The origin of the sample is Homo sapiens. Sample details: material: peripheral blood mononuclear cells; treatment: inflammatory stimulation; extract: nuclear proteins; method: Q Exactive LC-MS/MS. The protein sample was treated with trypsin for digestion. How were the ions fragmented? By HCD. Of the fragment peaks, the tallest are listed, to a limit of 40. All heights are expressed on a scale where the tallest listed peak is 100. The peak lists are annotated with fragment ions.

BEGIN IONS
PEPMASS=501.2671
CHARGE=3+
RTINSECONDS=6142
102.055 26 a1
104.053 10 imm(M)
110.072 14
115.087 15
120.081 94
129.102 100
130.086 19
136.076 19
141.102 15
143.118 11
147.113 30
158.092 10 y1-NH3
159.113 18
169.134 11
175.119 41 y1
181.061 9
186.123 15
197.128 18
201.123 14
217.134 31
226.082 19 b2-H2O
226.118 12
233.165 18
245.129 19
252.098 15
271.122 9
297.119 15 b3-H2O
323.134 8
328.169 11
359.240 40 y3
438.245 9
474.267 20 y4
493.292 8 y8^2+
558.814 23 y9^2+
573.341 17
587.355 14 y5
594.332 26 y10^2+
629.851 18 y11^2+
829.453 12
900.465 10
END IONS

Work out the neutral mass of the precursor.
1500.779 Da; that is (m/z − 1.00728) times 3.

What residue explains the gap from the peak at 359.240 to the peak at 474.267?
gap=115.027; residue=aspartate (D); residue mass=115.027

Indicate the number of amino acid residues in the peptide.
It contains 13 residues.

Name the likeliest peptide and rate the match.
ENAAMRLELDALR - 99%

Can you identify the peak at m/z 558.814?
That's y9^2+ at m/z 558.814, in other words the last 9 residues (MRLELDALR), charge 2+.

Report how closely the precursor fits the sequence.
The theoretical value, m/z 501.2646, yields a relative error of +5.1 ppm.